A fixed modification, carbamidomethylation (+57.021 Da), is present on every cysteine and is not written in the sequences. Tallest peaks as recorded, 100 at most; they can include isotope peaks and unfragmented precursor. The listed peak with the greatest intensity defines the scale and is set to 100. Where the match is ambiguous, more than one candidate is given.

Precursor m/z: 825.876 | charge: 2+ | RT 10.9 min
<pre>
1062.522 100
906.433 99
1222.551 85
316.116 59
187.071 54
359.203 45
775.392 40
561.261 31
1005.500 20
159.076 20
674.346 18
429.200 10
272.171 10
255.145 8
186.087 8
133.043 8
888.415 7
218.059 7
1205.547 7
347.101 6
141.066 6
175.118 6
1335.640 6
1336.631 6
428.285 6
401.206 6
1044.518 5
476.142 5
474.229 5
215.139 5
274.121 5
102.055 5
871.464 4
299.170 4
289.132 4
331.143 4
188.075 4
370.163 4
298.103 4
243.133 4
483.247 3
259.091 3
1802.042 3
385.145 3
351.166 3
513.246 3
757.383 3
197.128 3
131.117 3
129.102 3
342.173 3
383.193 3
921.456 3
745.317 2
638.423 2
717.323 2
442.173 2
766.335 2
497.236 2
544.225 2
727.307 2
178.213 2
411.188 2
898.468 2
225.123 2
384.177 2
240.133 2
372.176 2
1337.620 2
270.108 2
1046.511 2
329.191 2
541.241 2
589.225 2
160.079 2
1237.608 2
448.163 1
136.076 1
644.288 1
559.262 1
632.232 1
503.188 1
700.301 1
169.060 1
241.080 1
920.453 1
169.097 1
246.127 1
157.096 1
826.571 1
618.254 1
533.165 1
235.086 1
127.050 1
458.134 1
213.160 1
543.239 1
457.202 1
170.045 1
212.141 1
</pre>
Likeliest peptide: GEELCGVMTISDSPR - 0.99
Elemental formula: C66H111N19O26S2
Calculated monoisotopic mass: 1649.7389 Da
Bond coverage: 13 of 14
Neutral mass: 1649.737 Da
Peak assignments:
1062.52: y10
906.43: y8
1222.55: y11
316.12: b3
187.07: b2
359.20: y3
775.39: y7
561.26: y5
1005.50: y9
159.08: a2
674.35: y6
429.20: b4
272.17: y2
255.15: y2-NH3
133.04: C(cam) immonium
888.42: y8-H2O
218.06: int CG
175.12: y1
1335.64: y12
1044.52: y10-H2O
474.23: y4
215.14: int TI
274.12: int LC
102.06: E immonium
331.14: int LCG
188.08: b2 13C
298.10: b3-H2O
243.13: int EL
259.09: int EE
757.38: y7-H2O
197.13: int TI-H2O
129.10: int GV-CO
342.17: y3-NH3
745.32: b7
717.32: a7
727.31: b7-H2O
411.19: b4-H2O
225.12: int EL-H2O
372.18: int EEL
589.23: b5
160.08: a2 13C
169.06: b2-H2O
241.08: int EE-H2O
246.13: int LC-CO
157.10: int GV
457.20: y4-NH3

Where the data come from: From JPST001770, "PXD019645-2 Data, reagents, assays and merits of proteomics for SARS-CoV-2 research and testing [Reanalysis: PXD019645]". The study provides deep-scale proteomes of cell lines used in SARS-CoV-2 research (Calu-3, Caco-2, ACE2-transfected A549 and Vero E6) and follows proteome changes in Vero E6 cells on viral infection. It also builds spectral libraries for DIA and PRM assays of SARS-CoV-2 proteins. The sample was digested using trypsin. The instrument in this experiment was Orbitrap Fusion Lumos.